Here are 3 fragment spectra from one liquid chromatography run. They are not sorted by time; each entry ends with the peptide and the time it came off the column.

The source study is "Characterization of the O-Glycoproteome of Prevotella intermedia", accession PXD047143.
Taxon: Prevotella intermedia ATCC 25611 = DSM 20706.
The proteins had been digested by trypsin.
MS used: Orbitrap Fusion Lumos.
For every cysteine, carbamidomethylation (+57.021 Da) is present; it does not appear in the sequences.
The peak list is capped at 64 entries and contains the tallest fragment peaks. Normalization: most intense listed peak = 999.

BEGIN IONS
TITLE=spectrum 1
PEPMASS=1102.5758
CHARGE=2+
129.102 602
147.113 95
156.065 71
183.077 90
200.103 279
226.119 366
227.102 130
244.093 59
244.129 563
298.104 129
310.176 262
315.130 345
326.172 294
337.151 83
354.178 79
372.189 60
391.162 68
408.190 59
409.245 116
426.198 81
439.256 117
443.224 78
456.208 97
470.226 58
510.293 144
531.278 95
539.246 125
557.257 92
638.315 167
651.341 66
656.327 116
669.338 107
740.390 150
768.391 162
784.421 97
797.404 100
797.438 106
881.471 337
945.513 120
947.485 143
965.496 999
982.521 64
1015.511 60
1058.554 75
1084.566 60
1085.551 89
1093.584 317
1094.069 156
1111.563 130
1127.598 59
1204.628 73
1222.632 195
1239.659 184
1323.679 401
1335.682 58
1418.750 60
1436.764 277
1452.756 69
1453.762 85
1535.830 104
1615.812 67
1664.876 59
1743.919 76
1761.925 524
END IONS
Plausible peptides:
1. AQDKPEVITEKPAGTETVYK, 99%
Peak labels: 129.10 y1-H2O; 147.11 y1; 183.08 b2-NH3; 200.10 b2; 226.12 int PAG; 227.10 int PE; 244.09 int QD; 244.13 int DK; 298.10 b3-NH3; 310.18 y2; 315.13 b3; 326.17 int PEV; 372.19 int QDK; 409.25 y3; 426.20 b4-NH3; 439.26 int PEVI; 443.22 b4; 456.21 int PAGTE; 470.23 int DKPE; 510.29 y4; 557.26 int PAGTET; 740.39 y6; 768.39 b7; 797.40 y7; 881.47 b8; 945.51 y17²⁺; 947.49 y9-H2O; 965.50 y9; 982.52 b9; 1058.55 y19-NH3²⁺; 1093.58 y10; 1094.07 parent-NH3²⁺; 1111.56 b10; 1204.63 y11-H2O; 1222.63 y11; 1239.66 b11; 1323.68 y12; 1418.75 y13-H2O; 1436.76 y13; 1535.83 y14; 1664.88 y15; 1743.92 y16-H2O; 1761.93 y16
RT: 25.2 min

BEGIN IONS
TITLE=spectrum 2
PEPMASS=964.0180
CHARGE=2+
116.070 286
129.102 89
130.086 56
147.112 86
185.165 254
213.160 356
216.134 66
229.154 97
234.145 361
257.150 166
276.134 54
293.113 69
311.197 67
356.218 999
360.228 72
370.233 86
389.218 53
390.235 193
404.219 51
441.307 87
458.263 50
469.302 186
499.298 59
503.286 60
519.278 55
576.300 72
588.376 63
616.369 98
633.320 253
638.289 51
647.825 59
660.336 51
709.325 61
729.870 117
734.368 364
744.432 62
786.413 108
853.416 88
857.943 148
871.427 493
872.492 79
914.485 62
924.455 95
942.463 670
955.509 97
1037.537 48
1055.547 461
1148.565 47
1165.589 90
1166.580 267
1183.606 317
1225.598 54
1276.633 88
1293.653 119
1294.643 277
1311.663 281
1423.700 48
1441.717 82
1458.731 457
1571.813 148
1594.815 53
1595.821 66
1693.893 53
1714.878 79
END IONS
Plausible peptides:
1. VLE[Methyl]LFQQIAHTGGEGVSK, 90%
Peak labels: 129.10 y1-H2O; 130.09 y1-NH3; 147.11 y1; 185.17 a2; 213.16 b2; 216.13 y2-H2O; 229.15 int LE[Methyl]-CO; 234.15 y2; 257.15 int LE[Methyl]; 276.13 int FQ; 356.22 b3; 370.23 int LE[Methyl]L; 389.22 int LFQ; 390.24 y4; 404.22 int E[Methyl]LF; 441.31 a4; 469.30 b4; 519.28 y5; 576.30 y6; 588.38 a5; 616.37 b5; 633.32 y7; 647.83 y13-NH3²⁺; 729.87 y14²⁺; 734.37 y8; 744.43 b6; 786.41 y15²⁺; 853.42 y9-H2O; 857.94 y16²⁺; 871.43 y9; 872.49 b7; 914.49 y17²⁺; 924.46 y10-H2O; 942.46 y10; 955.51 parent-NH3²⁺; 1037.54 y11-H2O; 1055.55 y11; 1165.59 y12-H2O; 1166.58 y12-NH3; 1183.61 y12; 1293.65 y13-H2O; 1294.64 y13-NH3; 1311.66 y13; 1441.72 y14-NH3; 1458.73 y14; 1571.81 y15; 1594.82 b15; 1595.82 b15 13C; 1693.89 b16; 1714.88 y16
RT: 40.6 min

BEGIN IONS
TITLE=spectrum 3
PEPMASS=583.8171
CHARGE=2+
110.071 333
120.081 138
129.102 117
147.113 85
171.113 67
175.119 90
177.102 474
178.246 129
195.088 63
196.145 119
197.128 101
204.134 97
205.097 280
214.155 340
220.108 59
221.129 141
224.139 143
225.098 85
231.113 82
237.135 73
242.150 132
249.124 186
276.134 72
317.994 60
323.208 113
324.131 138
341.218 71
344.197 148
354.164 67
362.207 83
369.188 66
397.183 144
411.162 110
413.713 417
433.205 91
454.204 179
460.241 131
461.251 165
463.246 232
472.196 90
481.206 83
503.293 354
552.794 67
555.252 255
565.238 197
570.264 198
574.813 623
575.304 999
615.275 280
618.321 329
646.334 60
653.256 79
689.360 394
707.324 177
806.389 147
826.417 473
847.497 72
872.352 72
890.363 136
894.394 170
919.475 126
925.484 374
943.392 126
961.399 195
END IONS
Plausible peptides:
1. QIVHAN[Deamidated]QTVR, 98%
Peak labels: 110.07 imm. H; 175.12 y1; 214.16 a2; 224.14 b2-H2O; 237.14 int VH; 242.15 b2; 323.21 b3-H2O; 324.13 int HAN[Deamidated]; 341.22 b3; 413.71 y7²⁺; 461.25 b4-NH3; 463.25 y8²⁺; 503.29 y4; 574.81 parent-H2O²⁺; 575.30 parent-NH3²⁺; 618.32 y5; 646.33 b6-H2O; 689.36 y6; 826.42 y7; 925.48 y8
RT: 20.2 min